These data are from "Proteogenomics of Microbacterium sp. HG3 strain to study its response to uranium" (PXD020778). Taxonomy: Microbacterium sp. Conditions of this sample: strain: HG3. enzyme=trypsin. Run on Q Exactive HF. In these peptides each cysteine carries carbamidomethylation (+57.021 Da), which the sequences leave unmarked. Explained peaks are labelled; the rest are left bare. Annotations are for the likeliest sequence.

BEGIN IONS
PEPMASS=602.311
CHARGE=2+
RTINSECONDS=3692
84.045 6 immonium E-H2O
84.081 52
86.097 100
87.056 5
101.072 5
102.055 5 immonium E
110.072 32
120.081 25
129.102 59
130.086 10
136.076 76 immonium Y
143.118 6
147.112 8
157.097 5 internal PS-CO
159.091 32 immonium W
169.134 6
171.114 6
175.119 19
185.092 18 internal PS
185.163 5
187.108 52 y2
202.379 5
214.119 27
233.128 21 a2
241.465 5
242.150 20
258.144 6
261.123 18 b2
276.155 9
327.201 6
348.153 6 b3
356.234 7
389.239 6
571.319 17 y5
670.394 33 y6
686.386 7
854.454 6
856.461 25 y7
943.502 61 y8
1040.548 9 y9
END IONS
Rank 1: YPSWVERVPA [secure, 99%]
Mods: none | Theoretical neutral mass: 1202.6084 Da | Explained intensity: 46% | Measured neutral mass: 1202.607 Da